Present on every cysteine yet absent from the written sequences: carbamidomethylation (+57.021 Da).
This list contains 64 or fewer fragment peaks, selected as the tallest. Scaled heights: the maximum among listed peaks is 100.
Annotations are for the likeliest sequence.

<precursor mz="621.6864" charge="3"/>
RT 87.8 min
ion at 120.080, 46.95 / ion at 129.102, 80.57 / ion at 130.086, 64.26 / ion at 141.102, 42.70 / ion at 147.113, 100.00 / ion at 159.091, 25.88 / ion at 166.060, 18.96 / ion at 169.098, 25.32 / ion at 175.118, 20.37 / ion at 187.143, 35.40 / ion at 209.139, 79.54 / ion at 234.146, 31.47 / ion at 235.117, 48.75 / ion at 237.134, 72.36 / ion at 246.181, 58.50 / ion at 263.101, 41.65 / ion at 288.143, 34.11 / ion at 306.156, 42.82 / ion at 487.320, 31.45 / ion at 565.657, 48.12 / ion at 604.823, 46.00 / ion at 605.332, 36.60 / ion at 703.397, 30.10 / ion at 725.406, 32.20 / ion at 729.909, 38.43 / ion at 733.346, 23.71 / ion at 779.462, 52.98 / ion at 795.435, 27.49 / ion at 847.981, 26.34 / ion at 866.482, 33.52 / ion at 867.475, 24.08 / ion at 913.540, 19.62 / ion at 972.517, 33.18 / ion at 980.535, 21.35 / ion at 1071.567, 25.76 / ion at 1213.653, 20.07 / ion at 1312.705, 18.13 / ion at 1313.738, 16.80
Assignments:
imm F: 120.080
y1-H2O: 129.102
y1-NH3: 130.086
a2: 141.102
y1: 147.113
b2: 169.098
int HV-CO: 209.139
int PH: 235.117
int HV: 237.134
y2: 246.181
b3-H2O: 288.143
b3: 306.156
y4: 487.320
y14(3+): 565.657
y6: 703.397
y12(2+): 729.909
y13(2+): 779.462
y14(2+): 847.981
y8: 913.540
What it could be:
#1 APHVEFLRPLTDLQVK (confidence 99%)
Modifications: none; Elemental formula: C86H139N23O23; Monoisotopic mass: 1862.0414 Da; Error: -2.2 ppm; Backbone bonds with an ion: 8 of 15; Source protein: non-specific serine/threonine protein kinase (rCG_26696, A6HMI4); Residues: 1986-2001; Taxon: Rattus norvegicus; Precursor neutral mass: 1862.037 Da; Residues whose order the peaks leave open: A1-P2, E5-R8, P9-L10, T11-D12, L13-Q14

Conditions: Source organism: Rattus norvegicus. Proteolysis: trypsin. Data acquired on Q Exactive.